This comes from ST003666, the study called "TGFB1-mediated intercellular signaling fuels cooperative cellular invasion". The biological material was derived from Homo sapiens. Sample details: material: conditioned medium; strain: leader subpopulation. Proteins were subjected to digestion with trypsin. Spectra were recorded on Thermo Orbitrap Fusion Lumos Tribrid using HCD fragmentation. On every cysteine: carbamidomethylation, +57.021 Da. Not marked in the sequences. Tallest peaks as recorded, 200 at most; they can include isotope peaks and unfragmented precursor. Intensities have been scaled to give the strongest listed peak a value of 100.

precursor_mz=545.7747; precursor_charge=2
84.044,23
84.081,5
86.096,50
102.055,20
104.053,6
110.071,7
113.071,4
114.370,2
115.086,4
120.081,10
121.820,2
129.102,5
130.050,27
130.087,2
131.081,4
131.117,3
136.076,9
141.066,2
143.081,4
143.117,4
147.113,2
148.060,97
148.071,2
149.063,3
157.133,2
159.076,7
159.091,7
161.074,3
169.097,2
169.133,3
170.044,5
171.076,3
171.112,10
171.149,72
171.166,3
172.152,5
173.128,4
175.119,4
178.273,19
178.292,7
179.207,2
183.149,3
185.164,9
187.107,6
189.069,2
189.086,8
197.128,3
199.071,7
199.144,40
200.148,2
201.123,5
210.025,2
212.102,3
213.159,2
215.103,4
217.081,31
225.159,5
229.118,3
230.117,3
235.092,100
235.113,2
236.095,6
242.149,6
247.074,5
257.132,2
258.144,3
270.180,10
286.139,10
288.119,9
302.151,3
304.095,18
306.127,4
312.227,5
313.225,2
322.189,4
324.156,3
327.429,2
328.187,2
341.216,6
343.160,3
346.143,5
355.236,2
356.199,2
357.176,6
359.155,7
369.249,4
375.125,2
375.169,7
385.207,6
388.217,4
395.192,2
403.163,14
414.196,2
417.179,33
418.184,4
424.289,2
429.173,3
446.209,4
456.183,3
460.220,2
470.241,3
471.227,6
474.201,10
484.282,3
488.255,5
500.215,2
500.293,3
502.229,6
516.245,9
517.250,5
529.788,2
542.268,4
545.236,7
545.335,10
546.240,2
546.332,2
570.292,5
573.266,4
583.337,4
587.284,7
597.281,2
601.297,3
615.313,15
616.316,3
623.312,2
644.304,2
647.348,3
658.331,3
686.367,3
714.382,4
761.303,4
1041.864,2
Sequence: VVIGMDVAASE (confidence 0.99)
Mods: none | Bond coverage: 9 of 10 | Precursor neutral mass: 1089.535 Da | Termini: one end was not made by the enzyme | Residues the ladder does not order: none
Identified fragments: 84.044 is immonium E-18; 86.096 is immonium L/I; 102.055 is immonium E; 104.053 is immonium M; 115.086 is int(AA-28); 130.050 is y1-18; 131.081 is int(AS-28); 141.066 is int(AS-18); 143.081 is int(AA); 143.117 is int(IG-28); 148.060 is y1; 149.063 is y1 iso1; 159.076 is int(AS); 161.074 is int(GM-28); 171.112 is int(IG); 171.149 is a2; 172.152 is a2 iso1; 185.164 is int(VI-28); 187.107 is int(DV-28); 189.069 is int(GM); 199.144 is b2; 200.148 is b2 iso1; 213.159 is int(VI); 215.103 is int(DV); 217.081 is y2-18; 235.092 is y2; 236.095 is y2 iso1; 242.149 is int(VAA); 247.074 is int(MD); 270.180 is int(VIG); 286.139 is int(DVA); 288.119 is y3-18; 302.151 is int(IGM); 304.095 is int(GMD); 306.127 is y3; 312.227 is b3; 346.143 is int(MDV); 357.176 is int(DVAA); 359.155 is y4-18; 369.249 is b4; 403.163 is int(GMDV); 417.179 is int(IGMD); 418.184 is int(IGMD) iso1; 500.293 is b5; 615.313 is b6; 616.316 is b6 iso1; 714.382 is b7